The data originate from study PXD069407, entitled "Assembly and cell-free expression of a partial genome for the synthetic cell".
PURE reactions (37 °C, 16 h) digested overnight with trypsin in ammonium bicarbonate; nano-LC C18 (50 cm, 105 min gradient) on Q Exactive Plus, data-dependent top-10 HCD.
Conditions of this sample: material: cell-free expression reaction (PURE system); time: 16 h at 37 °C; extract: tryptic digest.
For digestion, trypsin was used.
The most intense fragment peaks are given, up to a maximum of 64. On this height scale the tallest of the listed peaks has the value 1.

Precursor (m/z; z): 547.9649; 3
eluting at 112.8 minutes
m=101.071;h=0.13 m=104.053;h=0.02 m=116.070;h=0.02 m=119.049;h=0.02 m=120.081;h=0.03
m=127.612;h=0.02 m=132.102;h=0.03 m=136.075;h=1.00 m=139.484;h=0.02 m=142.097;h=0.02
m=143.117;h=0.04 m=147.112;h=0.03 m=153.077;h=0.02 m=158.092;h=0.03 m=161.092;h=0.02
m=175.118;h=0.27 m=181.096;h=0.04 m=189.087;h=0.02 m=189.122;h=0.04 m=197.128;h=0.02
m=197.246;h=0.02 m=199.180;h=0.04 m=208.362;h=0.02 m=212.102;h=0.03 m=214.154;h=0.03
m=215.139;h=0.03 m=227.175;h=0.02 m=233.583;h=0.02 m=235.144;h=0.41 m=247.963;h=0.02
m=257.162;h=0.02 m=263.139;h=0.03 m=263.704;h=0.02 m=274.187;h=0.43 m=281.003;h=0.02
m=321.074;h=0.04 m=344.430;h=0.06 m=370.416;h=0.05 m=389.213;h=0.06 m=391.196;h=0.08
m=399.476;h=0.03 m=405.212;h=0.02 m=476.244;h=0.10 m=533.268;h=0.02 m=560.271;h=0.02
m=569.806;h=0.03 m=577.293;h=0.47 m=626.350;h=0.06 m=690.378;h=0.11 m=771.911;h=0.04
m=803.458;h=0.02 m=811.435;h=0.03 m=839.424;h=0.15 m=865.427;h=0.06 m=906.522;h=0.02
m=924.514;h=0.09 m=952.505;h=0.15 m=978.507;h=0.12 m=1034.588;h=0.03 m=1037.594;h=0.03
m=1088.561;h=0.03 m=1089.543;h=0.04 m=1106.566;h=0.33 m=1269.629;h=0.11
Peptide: VYQLLAELITSDVR plus a sodium ion in place of a proton (+21.982 Da), site not determined
Match probability: 0.90
Neutral mass: 1640.873 Da
Fragment annotation: 101.071 is Imm-Q, 136.075 is Imm-Y, 158.092 is y1-NH3, 161.092 is int(TS-CO), 175.118 is y1, 189.087 is int(TS), 197.128 is int(IT-H2O), 199.180 is int(LL-CO), 215.139 is int(IT), 227.175 is int(LL), 235.144 is a2, 257.162 is y2-NH3, 263.139 is b2, 274.187 is y2, 389.213 is y3, 391.196 is b3, 405.212 is int(YQL), 476.244 is y4, 560.271 is y5-NH3, 569.806 is y10^2, 577.293 is y5, 626.350 is y11^2, 690.378 is y6, 771.911 is y13^2, 803.458 is y7, 811.435 is a7, 839.424 is b7, 924.514 is a8, 952.505 is b8